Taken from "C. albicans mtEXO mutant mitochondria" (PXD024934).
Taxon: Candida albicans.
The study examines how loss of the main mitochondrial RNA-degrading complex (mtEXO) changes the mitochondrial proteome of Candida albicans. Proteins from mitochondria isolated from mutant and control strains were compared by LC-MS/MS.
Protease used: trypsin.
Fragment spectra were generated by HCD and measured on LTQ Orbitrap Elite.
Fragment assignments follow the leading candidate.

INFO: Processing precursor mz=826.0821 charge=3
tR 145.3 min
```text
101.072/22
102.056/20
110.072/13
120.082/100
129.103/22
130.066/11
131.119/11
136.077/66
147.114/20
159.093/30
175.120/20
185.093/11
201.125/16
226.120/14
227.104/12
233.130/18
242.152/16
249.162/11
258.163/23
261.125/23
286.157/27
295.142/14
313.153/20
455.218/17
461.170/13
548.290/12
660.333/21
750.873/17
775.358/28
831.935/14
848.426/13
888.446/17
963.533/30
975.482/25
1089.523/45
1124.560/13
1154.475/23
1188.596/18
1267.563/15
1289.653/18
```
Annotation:
101.072 → Q immonium
102.056 → a1
120.082 → F immonium
175.120 → y1
295.142 → PSQ-18 internal
313.153 → PSQ internal
461.170 → b4-18
660.333 → y5
750.873 → y13^2+
775.358 → y6
888.446 → y7
975.482 → y8
1089.523 → y9
1188.596 → y10
Peptide call: ESFDLTGLLPSQVNSLDEQVER
Est. probability: 90%
PTMs: none; Calculated mass: 2475.2129 Da; Mass error: +4.7 ppm; Backbone bonds with an ion: 8 of 21; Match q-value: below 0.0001; Protein match: malate dehydrogenase (oxaloacetate-decarboxylating) (MAE1, Q5A4M2)